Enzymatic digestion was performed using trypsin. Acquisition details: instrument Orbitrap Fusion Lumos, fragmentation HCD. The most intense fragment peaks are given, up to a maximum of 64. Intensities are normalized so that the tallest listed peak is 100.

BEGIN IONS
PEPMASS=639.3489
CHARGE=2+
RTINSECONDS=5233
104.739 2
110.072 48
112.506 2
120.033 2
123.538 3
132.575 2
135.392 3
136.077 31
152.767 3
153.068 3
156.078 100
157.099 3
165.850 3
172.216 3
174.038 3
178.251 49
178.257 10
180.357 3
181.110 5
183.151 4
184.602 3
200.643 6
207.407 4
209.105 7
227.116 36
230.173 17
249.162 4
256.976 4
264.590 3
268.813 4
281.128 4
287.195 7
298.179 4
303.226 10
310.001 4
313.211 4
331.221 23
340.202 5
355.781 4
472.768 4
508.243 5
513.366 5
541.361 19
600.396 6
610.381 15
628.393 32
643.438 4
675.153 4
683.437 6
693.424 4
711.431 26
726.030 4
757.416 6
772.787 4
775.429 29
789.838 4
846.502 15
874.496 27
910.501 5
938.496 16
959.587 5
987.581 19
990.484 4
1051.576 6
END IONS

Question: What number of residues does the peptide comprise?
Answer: Residue count: 9.

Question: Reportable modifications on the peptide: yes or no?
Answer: Yes, modified as follows: a TMT 6/10/11-plex tag on the N-terminus and oxidation on M5.

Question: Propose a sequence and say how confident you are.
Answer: [TMT6plex]-TPLSM[Oxidation]YLAH
Confidence: near certain

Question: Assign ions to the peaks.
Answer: immonium H = 110.07, immonium Y = 136.08, y1 = 156.08, y2-H2O = 209.11, y2 = 227.12, cleaved tag = 230.17, internal PLS = 298.18, a1 = 303.23, b1 = 331.22, y3 = 340.20, a3 = 513.37, b3 = 541.36, a4 = 600.40, b4-H2O = 610.38, b4 = 628.39, b5-CH4SO = 711.43, b5-H2O = 757.42, b5 = 775.43, b6-CH4SO = 874.50, a6 = 910.50, b6 = 938.50, b7-CH4SO = 987.58, b7 = 1051.58

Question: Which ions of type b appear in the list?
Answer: b1, b3, b4, b5, b6 and b7.